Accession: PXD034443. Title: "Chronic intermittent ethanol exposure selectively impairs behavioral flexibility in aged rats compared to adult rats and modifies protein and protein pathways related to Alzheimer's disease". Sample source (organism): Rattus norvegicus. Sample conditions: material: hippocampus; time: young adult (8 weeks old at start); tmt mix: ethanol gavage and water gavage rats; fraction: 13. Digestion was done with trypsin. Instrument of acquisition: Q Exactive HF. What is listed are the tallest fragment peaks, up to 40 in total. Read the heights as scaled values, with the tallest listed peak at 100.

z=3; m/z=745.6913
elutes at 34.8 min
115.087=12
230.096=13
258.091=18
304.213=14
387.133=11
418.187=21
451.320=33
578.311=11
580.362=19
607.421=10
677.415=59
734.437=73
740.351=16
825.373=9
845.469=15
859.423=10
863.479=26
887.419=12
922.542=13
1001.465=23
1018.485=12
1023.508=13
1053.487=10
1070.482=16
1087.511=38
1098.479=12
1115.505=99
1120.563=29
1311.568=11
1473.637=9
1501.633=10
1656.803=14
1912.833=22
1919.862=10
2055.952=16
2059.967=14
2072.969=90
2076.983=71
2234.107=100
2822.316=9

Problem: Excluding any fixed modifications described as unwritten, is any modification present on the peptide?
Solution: Yes. Modification(s): carbamidomethylation on C2, carbamidomethylation on C12 and a TMTpro tag on K17.

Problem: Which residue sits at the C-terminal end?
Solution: The residue is lysine (K).

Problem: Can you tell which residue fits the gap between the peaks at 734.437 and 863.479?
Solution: A difference of 129.042 is observed; it matches glutamate (E), residue mass 129.043.

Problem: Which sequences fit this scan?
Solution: TC(cam)RPPQFGGNPC(cam)EGPEK(tmtpro)
Est. probability: 0.99

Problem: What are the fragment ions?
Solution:
internal-PC(cam)-CO	230.096
internal-PC(cam)	258.091
internal-PC(cam)E	387.133
b_3	418.187
y_1	451.320
y_2	580.362
y_3	677.415
y_4	734.437
b_6	740.351
y_5-H2O	845.469
a_7	859.423
y_5	863.479
b_7	887.419
b_9	1001.465
y_6	1023.508
a_10	1087.511
b_10-NH3	1098.479
b_10	1115.505
y_7	1120.563
a_13	1473.637
b_13	1501.633

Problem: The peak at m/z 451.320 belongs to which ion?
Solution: What appears at m/z 451.320 is y_1, namely the last residue (K), charge 1+.

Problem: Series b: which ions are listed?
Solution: b3, b6, b7, b9, b10 and b13.

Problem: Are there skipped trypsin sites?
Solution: The peptide contains none.